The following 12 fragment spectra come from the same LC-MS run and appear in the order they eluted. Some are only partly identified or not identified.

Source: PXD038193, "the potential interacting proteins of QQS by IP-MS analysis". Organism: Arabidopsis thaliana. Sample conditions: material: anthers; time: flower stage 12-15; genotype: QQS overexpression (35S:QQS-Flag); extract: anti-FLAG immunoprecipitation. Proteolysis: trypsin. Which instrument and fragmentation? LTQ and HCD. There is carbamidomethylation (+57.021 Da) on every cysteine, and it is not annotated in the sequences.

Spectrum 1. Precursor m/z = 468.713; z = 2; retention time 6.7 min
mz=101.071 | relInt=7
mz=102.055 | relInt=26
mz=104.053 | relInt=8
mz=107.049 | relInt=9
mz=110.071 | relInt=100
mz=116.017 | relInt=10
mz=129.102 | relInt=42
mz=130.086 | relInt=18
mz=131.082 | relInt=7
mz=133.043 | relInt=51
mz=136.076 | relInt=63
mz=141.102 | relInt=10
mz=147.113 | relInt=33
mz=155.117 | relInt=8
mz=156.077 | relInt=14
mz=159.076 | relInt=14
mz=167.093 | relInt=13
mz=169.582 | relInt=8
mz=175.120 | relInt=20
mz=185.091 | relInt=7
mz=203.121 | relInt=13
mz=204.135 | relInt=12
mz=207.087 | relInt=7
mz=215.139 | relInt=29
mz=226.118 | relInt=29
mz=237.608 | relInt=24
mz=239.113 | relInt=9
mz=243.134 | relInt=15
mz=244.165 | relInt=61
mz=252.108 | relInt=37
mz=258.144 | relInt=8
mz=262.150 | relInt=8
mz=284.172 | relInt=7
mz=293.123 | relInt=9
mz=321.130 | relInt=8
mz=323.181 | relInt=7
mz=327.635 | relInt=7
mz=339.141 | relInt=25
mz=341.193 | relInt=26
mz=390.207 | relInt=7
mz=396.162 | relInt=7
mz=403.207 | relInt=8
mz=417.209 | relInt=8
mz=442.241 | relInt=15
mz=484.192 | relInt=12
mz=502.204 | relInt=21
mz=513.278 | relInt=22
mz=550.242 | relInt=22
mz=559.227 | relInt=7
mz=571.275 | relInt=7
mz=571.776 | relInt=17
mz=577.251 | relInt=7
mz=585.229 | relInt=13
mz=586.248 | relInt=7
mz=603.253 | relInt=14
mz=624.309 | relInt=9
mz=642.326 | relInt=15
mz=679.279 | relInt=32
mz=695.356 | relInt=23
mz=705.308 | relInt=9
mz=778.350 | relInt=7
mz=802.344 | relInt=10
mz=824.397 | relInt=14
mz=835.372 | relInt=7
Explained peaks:
175.120 → y1 +R
390.207 → y3 +TN
550.242 → y4 +C
679.279 → y5 +E
778.350 → y6 +V
835.372 → y7 +G
159.076 → b2 +TG
258.144 → b3 +V
131.082 → a2
102.055 → immonium E
133.043 → immonium C(cam)
Rank 1: TGVECTNR, probability 0.90
Matched intensity: 18% | Bonds covered: 6 of 7 | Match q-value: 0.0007 | Residues whose order the peaks leave open: T6-N7

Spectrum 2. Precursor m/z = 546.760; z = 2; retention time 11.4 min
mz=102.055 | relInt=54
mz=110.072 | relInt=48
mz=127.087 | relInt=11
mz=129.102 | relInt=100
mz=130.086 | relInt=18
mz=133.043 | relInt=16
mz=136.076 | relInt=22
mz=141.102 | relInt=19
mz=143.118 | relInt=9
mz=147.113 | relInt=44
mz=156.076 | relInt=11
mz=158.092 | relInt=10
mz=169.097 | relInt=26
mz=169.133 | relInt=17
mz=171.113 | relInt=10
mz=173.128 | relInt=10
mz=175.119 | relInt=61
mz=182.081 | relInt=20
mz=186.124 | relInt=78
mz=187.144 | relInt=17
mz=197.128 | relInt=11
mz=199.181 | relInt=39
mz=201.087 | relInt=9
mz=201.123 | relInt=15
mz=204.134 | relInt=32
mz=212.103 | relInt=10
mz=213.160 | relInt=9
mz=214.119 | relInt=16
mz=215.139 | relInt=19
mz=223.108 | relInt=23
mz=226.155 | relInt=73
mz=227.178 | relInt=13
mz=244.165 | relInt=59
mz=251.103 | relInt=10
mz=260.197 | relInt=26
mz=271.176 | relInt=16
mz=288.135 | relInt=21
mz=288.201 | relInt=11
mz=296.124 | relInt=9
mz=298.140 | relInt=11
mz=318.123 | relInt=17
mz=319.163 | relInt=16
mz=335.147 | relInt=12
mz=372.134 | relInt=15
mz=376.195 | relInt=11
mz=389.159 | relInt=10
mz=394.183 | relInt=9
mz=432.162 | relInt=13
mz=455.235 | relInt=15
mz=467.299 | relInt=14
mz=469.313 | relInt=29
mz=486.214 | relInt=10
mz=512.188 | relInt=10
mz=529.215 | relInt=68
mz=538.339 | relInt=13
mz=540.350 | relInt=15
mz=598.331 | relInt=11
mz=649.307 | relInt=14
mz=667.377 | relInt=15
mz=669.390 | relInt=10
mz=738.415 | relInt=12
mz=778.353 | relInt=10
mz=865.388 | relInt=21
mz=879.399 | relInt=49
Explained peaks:
175.119 → y1 +R
376.195 → y4 +GGS
649.307 → y6 +CI
778.353 → y7 +E
879.399 → y8 +T
214.119 → b2 +NV
158.092 → y1-NH3
298.140 → b3-NH3
186.124 → a2
102.055 → immonium E
133.043 → immonium C(cam)
Rank 1: NVTECIGGSR, probability 0.99
Matched intensity: 23% | Bonds covered: 5 of 9 | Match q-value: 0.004 | Residues whose order the peaks leave open: N1-V2, C5-I6, G7-S9

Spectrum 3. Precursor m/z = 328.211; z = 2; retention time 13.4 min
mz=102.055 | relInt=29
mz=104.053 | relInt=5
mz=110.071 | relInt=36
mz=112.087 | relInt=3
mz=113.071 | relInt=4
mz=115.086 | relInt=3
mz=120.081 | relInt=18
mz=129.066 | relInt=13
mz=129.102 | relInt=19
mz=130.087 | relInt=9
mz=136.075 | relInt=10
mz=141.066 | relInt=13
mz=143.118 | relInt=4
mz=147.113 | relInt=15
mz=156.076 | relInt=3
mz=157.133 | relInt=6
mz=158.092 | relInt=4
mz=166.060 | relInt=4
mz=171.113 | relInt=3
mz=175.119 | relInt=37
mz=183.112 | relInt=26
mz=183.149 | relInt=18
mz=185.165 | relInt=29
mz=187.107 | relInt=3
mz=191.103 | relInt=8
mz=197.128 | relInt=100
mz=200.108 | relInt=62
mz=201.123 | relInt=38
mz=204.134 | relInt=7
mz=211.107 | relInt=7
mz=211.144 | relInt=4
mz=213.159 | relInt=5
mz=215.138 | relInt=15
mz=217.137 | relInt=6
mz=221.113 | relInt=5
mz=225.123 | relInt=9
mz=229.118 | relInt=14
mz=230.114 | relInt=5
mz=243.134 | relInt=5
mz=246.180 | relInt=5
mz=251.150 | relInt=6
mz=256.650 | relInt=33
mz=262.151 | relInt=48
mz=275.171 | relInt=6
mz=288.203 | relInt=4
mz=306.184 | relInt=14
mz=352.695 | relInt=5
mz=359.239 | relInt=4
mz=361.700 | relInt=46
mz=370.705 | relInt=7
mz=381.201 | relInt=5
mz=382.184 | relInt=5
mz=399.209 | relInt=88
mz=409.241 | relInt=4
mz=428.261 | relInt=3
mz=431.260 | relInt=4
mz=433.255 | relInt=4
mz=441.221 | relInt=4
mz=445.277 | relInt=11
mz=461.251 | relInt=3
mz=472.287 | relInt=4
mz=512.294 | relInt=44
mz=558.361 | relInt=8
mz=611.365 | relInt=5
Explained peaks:
147.113 → y1 +K
204.134 → y2 +G
275.171 → y3 +A
445.277 → y5 +GL
558.361 → y6 +L
211.144 → b2 +PL
129.102 → y1-H2O
130.087 → y1-NH3
187.107 → y2-NH3
183.149 → a2
Rank 1: PLGLAGK, probability 0.50; alternatively IPLAGGK, probability 0.10; alternatively other, probability 0.40
More than one peptide fits the precursor and some of the fragments.

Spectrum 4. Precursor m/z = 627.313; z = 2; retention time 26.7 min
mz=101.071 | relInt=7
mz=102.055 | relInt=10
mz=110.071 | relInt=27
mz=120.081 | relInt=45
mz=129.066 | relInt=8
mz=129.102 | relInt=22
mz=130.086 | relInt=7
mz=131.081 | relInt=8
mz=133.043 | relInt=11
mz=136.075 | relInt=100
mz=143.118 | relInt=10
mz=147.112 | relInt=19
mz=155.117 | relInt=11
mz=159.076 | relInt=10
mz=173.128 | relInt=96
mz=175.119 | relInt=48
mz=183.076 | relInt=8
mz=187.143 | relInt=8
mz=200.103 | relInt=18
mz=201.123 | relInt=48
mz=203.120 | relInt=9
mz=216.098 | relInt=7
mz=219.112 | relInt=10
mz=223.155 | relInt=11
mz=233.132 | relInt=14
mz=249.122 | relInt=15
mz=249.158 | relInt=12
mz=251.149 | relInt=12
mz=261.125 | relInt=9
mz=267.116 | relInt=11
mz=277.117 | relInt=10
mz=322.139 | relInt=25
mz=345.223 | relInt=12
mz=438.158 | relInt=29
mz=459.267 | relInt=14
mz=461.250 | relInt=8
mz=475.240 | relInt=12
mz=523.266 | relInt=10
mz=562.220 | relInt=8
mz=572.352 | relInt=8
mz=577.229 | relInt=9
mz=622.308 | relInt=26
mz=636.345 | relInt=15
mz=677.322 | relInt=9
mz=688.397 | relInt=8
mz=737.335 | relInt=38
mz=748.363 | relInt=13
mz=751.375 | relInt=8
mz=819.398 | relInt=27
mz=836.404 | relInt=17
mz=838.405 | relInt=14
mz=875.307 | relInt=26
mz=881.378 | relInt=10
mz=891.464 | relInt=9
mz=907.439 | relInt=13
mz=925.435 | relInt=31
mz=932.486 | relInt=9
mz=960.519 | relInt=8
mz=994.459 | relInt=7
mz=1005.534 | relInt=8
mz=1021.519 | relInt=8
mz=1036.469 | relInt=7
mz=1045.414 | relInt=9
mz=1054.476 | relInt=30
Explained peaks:
147.112 → y1 +K
461.250 → y3 +WQ
677.322 → y5 +SE
748.363 → y6 +A
819.398 → y7 +A
932.486 → y8 +L
159.076 → b2 +SA
322.139 → b3 +Y
129.102 → y1-H2O
130.086 → y1-NH3
131.081 → a2
101.071 → immonium Q
102.055 → immonium E
136.075 → immonium Y
Rank 1: SAYLAASEWQK, probability 0.95
Matched intensity: 24% | Bonds covered: 7 of 10 | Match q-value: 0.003 | Residues whose order the peaks leave open: S1-A2, S7-E8, W9-Q10

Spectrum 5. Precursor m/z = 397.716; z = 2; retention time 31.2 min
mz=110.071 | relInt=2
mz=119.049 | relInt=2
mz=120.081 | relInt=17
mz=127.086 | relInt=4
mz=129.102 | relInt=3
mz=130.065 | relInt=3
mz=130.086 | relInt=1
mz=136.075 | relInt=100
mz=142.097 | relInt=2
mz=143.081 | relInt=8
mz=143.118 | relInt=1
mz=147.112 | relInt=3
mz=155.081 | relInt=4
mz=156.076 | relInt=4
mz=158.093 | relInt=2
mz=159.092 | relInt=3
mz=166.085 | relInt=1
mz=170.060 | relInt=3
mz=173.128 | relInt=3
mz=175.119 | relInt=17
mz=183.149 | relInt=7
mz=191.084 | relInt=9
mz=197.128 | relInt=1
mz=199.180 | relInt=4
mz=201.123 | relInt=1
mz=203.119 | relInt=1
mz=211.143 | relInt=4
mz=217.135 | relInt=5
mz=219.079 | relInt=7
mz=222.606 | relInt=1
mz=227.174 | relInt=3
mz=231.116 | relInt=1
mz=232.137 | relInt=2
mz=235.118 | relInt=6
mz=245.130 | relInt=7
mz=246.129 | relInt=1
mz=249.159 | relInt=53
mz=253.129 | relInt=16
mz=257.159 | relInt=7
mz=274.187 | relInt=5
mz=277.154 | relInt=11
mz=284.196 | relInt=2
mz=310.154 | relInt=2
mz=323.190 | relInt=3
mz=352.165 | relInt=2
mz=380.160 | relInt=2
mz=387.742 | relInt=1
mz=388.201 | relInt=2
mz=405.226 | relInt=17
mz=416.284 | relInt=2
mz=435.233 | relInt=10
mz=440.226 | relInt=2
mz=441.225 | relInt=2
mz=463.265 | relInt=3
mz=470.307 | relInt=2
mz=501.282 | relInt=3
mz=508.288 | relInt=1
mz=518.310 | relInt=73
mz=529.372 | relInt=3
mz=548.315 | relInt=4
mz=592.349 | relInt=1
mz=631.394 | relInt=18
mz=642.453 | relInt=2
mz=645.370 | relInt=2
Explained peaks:
156.076 → y1 +H
253.129 → y2 +P
463.265 → y4 +PL
232.137 → y4++
219.079 → b2 +SM
235.118 → y2-H2O
191.084 → a2
110.071 → immonium H
Rank 1: SMLPLPH, probability 0.30; alternatively other, probability 0.70

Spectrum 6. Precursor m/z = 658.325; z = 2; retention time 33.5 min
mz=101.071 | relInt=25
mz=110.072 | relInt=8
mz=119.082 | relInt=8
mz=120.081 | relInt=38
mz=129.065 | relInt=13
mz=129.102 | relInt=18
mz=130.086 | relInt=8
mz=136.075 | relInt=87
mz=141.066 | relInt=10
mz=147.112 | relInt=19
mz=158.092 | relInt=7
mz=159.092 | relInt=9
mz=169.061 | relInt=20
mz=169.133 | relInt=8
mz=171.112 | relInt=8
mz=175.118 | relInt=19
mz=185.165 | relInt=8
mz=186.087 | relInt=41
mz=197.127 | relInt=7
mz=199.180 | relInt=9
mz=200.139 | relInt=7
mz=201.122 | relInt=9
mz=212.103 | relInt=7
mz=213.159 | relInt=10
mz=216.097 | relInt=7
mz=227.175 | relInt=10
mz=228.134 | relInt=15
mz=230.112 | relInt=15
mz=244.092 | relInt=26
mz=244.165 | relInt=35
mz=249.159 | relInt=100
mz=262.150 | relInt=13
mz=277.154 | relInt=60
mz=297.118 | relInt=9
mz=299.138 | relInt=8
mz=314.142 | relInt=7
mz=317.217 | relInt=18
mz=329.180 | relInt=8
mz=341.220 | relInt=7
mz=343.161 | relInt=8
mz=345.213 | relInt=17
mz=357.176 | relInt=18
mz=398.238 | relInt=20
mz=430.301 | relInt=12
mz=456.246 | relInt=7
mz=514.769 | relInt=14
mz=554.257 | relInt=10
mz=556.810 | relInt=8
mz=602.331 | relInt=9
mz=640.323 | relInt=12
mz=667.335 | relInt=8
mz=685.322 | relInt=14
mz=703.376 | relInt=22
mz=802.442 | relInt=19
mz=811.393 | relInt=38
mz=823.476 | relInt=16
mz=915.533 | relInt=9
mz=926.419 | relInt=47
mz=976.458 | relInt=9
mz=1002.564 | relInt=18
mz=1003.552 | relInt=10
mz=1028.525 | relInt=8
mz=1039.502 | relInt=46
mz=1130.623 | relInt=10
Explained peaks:
175.118 → y1 +R
262.150 → y2 +S
554.257 → y4 +YE
667.335 → y5 +L
811.393 → y7 +GS
926.419 → y8 +D
1039.502 → y9 +I
277.154 → b2 +LY
158.092 → y1-NH3
249.159 → a2
136.075 → immonium Y
Rank 1: LYIDGSLYESR, probability 0.90
Matched intensity: 38% | Bonds covered: 7 of 10 | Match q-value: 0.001 | Residues whose order the peaks leave open: L1-Y2, G5-S6, Y8-E9

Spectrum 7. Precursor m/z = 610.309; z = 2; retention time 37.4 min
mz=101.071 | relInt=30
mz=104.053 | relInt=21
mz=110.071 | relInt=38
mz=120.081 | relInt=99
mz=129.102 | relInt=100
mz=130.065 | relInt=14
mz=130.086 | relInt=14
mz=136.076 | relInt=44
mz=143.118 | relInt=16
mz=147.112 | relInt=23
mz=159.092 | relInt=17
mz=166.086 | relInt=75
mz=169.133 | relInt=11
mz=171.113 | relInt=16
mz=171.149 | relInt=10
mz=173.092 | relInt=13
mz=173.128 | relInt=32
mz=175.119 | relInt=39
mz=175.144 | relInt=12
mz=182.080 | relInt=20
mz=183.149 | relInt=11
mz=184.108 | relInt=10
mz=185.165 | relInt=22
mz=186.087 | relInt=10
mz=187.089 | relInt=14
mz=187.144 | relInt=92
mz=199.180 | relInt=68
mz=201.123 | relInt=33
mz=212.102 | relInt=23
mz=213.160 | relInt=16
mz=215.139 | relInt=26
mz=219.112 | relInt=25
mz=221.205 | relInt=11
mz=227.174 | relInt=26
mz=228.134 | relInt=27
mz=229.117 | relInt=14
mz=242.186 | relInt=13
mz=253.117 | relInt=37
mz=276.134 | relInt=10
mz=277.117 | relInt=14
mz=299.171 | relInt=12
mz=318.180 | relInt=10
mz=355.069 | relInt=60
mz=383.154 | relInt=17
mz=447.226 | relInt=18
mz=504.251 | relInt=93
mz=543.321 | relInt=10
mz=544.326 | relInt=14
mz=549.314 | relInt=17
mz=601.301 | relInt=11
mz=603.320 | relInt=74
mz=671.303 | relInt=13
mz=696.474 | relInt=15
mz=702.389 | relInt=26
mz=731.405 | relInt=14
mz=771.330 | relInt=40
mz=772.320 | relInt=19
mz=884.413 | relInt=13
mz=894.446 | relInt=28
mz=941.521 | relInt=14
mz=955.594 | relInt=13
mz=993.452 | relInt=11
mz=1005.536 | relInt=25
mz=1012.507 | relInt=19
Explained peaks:
166.086 → y1 +F
253.117 → y2 +S
671.303 → y6
993.452 → y9 +ANH
227.174 → b2 +LL
549.314 → b5 +ANH
199.180 → a2
601.301 → prec-H2O++
299.171 → internal-LAN
110.071 → immonium H
120.081 → immonium F
Rank 1: LLANHPSFSSF, probability 0.50; alternatively other, probability 0.50

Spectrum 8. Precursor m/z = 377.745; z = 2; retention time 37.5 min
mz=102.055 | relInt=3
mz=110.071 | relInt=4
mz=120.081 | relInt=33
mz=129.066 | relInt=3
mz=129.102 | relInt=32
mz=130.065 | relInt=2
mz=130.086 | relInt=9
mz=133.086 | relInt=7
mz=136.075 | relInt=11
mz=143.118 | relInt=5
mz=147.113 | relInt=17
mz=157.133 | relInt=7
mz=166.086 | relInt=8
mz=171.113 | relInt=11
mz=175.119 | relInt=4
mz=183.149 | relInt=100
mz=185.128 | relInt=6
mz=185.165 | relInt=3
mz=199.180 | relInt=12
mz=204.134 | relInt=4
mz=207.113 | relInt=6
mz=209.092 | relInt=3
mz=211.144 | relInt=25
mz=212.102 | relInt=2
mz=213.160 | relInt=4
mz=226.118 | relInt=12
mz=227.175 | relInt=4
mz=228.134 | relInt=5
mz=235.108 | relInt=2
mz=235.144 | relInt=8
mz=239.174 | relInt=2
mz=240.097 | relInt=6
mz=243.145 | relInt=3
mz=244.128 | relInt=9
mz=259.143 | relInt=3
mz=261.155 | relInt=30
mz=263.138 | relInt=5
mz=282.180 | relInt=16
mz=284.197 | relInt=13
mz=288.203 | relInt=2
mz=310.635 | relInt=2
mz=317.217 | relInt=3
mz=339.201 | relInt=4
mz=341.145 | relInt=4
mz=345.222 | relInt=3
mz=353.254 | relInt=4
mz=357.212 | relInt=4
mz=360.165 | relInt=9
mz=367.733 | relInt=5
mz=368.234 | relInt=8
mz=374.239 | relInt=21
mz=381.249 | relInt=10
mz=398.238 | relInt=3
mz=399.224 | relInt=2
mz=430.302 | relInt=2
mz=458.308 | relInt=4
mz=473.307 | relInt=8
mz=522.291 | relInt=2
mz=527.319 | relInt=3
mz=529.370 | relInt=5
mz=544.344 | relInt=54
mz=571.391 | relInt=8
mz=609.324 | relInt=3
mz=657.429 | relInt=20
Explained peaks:
147.113 → y1 +K
261.155 → y2 +N
374.239 → y3 +L
473.307 → y4 +V
544.344 → y5 +A
657.429 → y6 +I
211.144 → b2 +PI
282.180 → b3 +A
381.249 → b4 +V
129.102 → y1-H2O
130.086 → y1-NH3
243.145 → y2-H2O
244.128 → y2-NH3
357.212 → y3-NH3
527.319 → y5-NH3
183.149 → a2
353.254 → a4
143.118 → internal-AV-CO
157.133 → internal-IA-CO
171.113 → internal-AV
185.128 → internal-IA
185.165 → internal-VL-CO
213.160 → internal-VL
228.134 → internal-LN
284.197 → internal-IAV
398.238 → internal-AVLN
Rank 1: PIAVLNK, probability 0.99
Matched intensity: 67% | Bonds covered: 6 of 6 | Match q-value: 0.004 | Residues whose order the peaks leave open: none

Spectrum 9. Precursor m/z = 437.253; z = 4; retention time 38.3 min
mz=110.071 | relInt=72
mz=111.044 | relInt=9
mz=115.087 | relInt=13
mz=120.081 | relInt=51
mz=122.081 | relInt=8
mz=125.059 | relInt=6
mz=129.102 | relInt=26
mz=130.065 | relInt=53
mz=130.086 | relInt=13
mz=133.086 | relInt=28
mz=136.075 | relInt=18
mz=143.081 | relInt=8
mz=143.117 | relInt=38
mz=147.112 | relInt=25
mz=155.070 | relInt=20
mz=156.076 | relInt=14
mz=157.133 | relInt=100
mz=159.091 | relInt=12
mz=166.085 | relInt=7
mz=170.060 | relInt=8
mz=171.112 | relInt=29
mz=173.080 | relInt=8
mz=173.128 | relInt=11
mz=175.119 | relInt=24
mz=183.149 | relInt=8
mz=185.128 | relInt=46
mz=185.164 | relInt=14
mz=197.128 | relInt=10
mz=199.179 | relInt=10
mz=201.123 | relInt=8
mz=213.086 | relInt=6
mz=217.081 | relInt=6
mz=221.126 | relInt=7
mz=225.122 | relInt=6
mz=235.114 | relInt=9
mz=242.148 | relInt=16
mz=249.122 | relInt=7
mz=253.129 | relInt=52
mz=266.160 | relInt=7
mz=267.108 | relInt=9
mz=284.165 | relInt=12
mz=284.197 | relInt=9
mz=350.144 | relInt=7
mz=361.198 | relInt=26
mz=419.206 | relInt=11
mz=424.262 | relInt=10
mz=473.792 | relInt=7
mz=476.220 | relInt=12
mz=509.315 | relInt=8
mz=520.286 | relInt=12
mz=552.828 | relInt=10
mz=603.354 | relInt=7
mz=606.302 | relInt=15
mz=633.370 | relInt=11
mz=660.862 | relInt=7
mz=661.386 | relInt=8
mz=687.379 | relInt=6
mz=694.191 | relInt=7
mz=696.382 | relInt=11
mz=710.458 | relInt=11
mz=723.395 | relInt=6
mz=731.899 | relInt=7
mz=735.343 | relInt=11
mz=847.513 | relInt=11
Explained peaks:
147.112 → y1 +K
710.458 → y6
847.513 → y7 +H
424.262 → y7++
473.792 → y8++ +V
509.315 → y9++ +A
552.828 → y10++ +S
603.354 → y11++ +T
660.862 → y12++ +D
696.382 → y13++ +A
731.899 → y14++ +A
185.128 → b2 +AI
284.197 → b3 +V
129.102 → y1-H2O
130.086 → y1-NH3
266.160 → y2-H2O
687.379 → y13-H2O++
723.395 → y14-NH3++
157.133 → a2
242.148 → internal-VAA
110.071 → immonium H
Rank 1: AIVAADTSAVHSILLHK, probability 0.99
Matched intensity: 39% | Bonds covered: 11 of 16 | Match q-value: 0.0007 | Residues whose order the peaks leave open: A1-I2, S12-H16

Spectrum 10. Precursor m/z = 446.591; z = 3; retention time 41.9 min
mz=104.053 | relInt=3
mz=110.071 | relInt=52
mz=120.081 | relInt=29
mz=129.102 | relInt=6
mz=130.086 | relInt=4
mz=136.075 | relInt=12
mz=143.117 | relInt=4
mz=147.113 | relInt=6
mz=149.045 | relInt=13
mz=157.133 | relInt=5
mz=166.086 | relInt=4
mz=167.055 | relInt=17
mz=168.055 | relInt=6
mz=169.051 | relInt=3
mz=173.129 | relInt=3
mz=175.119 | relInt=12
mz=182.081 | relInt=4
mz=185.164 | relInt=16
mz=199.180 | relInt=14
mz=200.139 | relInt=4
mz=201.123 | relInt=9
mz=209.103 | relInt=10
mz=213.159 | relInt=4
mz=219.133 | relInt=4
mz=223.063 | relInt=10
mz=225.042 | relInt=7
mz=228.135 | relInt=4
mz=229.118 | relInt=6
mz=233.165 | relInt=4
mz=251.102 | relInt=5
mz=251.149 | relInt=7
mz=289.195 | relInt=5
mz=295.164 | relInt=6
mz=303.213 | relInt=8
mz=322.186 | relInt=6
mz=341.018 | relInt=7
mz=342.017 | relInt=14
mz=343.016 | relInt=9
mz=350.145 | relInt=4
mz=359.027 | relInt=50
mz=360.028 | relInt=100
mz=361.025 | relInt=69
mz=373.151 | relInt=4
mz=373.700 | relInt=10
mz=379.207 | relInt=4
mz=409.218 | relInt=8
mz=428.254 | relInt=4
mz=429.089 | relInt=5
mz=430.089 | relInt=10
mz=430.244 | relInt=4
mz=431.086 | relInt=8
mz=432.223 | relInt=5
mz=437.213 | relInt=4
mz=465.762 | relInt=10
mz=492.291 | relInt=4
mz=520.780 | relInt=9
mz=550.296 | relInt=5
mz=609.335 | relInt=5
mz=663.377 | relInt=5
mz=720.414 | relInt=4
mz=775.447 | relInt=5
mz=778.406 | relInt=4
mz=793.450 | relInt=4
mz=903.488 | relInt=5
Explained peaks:
182.081 → y1 +Y
295.164 → y2 +L
432.223 → y3 +H
903.488 → y8
520.780 → y9++ +H
492.291 → b5
793.450 → b8 +ITS
775.447 → b8-H2O
199.180 → a2
110.071 → immonium H
136.075 → immonium Y
Rank 1: ILAHGITSLHLY, probability 0.90
Matched intensity: 17% | Bonds covered: 7 of 11 | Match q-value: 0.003 | Residues whose order the peaks leave open: I1-A3, I6-S8

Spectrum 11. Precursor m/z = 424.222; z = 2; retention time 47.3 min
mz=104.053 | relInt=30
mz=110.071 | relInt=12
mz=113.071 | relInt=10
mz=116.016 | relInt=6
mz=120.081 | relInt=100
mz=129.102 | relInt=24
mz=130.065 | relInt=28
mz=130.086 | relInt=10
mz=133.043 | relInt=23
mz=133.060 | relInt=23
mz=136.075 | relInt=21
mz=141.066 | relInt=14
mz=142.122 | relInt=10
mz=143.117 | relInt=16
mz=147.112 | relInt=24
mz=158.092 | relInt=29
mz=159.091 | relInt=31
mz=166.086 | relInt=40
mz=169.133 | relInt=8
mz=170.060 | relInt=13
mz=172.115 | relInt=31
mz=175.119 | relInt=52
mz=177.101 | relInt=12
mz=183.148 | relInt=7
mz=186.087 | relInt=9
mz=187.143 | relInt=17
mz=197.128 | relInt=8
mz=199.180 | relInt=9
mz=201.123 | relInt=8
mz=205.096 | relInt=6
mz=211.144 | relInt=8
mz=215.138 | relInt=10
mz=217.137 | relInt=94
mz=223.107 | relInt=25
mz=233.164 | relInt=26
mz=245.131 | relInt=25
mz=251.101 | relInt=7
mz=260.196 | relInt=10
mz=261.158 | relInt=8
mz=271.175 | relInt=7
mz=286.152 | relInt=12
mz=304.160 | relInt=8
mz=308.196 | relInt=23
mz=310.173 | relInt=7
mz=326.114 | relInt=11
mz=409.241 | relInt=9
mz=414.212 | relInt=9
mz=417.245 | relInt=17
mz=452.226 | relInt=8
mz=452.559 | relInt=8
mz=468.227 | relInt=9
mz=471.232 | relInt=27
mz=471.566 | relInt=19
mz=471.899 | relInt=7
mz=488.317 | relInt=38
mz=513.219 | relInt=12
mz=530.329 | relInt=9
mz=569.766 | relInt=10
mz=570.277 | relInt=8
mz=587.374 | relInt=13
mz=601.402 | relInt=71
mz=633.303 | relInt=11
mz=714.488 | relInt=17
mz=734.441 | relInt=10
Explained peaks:
166.086 → y1 +F
326.114 → y2 +C
633.303 → y5 +PPL
215.138 → b2 +IT
409.241 → b4 +PP
197.128 → b2-H2O
187.143 → a2
120.081 → immonium F
133.043 → immonium C(cam)
Rank 1: ITPPLCF, probability 0.55; alternatively other, probability 0.45

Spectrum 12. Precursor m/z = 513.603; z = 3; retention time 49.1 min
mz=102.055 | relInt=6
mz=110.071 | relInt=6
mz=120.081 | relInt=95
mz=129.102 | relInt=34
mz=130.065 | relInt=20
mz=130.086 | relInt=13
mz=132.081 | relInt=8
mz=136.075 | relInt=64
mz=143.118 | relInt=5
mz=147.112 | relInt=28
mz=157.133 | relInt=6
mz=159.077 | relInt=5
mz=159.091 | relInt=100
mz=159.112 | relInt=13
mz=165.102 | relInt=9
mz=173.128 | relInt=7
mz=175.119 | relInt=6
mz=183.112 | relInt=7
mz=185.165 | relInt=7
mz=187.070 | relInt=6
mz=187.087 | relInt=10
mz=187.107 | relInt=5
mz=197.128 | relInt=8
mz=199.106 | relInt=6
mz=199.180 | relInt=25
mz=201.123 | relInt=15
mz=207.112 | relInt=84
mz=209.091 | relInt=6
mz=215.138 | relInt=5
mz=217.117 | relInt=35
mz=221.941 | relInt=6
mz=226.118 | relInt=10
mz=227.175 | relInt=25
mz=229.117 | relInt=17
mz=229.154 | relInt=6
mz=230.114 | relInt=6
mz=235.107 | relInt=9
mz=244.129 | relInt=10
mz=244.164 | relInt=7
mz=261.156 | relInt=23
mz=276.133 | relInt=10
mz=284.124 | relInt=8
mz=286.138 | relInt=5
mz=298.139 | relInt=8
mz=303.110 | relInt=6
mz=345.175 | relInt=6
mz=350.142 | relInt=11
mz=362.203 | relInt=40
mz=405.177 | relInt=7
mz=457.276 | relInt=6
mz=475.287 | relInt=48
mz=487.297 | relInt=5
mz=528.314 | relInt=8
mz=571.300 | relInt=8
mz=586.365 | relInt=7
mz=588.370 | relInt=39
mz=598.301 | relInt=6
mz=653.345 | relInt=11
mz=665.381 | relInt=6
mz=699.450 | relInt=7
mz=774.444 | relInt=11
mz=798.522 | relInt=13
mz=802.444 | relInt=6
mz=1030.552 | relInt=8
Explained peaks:
147.112 → y1 +K
261.156 → y2 +N
362.203 → y3 +T
475.287 → y4 +L
588.370 → y5 +L
774.444 → y6 +W
229.117 → b2 +ID
129.102 → y1-H2O
130.086 → y1-NH3
244.129 → y2-NH3
345.175 → y3-NH3
457.276 → y4-H2O
298.139 → b3-H2O
201.123 → a2
159.077 → internal-GE-CO
159.112 → internal-SV-CO
187.070 → internal-GE
187.107 → internal-SV
197.128 → internal-LT-H2O
199.180 → internal-LL-CO
215.138 → internal-LT
227.175 → internal-LL
286.138 → internal-VGE
102.055 → immonium E
136.075 → immonium Y
159.091 → immonium W
Rank 1: IDSVGEYWLLTNK as its M+1 isotope, probability 0.99
Matched intensity: 54% | Bonds covered: 7 of 12 | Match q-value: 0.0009 | Residues whose order the peaks leave open: I1-D2, S3-Y7